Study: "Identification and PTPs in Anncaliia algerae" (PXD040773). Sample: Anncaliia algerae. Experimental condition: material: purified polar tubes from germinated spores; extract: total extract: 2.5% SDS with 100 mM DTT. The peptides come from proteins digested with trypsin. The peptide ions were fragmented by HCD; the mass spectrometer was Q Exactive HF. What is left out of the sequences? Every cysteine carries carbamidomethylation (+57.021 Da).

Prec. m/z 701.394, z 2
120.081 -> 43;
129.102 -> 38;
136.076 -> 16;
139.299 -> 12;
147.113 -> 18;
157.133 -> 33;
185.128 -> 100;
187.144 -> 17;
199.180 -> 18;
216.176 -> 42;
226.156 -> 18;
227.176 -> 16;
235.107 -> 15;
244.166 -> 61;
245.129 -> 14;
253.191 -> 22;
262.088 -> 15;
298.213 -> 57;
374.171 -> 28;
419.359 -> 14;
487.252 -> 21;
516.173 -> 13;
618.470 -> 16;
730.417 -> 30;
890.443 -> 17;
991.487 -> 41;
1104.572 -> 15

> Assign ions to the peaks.
- y1 +K, 147.113
- y2 +P, 244.166
- y6, 730.417
- y7 +C, 890.443
- y8 +T, 991.487
- y9 +L, 1104.572
- b2 +IA, 185.128
- b3 +I, 298.213
- y1-18, 129.102
- y2-18, 226.156
- y8-18^2, 487.252
- a2, 157.133
- IL-28 internal, 199.180
- IL internal, 227.176
- PF internal, 245.129
- TC internal, 262.088
- PFE internal, 374.171
- imm F, 120.081

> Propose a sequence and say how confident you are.
IAILTCPFELPK
ID confidence: 0.99
Alternatives: none

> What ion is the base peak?
At m/z 185.128 the ion is b2, which denotes the first 2 residues (IA), charge 1+.

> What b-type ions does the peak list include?
b2 and b3.

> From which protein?
T-complex protein 1, epsilon subunit (H312_01045, A0A059F2H0), residues 237 to 248.